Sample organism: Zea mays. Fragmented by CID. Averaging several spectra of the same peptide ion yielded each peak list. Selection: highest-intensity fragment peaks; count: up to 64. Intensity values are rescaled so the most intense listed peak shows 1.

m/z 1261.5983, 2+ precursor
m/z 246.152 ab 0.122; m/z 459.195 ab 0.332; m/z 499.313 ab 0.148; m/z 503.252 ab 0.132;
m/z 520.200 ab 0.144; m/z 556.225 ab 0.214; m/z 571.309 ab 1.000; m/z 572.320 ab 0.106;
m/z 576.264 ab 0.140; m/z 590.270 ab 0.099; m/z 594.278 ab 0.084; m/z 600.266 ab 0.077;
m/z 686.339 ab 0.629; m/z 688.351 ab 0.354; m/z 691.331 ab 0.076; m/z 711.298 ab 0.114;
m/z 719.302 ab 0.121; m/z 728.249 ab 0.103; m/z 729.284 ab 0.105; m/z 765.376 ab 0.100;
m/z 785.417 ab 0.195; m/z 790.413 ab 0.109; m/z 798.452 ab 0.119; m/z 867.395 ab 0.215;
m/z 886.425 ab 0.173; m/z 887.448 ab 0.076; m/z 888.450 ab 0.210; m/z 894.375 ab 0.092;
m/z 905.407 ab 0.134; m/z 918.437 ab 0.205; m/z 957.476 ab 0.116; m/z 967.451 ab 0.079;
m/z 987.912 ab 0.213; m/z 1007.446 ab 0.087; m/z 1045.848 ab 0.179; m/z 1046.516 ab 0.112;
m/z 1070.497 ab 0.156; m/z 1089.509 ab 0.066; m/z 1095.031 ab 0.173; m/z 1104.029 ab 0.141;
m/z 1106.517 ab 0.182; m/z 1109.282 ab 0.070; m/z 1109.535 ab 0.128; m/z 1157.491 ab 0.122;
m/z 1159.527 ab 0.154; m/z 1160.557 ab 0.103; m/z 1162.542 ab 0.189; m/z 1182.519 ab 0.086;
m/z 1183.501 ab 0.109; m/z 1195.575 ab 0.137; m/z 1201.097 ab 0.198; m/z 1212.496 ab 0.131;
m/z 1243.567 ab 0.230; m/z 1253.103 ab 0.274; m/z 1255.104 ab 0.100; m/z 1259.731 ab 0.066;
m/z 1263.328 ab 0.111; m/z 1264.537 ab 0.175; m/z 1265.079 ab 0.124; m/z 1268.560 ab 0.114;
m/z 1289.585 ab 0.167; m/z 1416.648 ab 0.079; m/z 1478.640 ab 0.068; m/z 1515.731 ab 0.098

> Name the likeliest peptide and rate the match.
TTDSNVEFLVQEDSATVDPIDAR (99%)

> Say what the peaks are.
246.15	y2
571.31	y5
572.32	y5 13C
600.27	b6-H2O
686.34	y6
729.28	b7-H2O
785.42	y7
886.43	y8
888.45	y16++
894.38	b8
957.48	y9
1007.45	b9
1089.51	b10-NH3
1106.52	b10
1159.53	y11
1160.56	y21++
1253.10	p-NH3++
1416.65	y13
1478.64	b13
1515.73	y14

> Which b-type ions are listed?
b8, b9, b10 and b13.

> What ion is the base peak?
The ion observed at m/z 571.309 is y5. It represents the last 5 residues (PIDAR), charge 1+.

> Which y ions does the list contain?
y2, y5, y6, y7, y8, y9, y11, y13, y14, y16 and y21.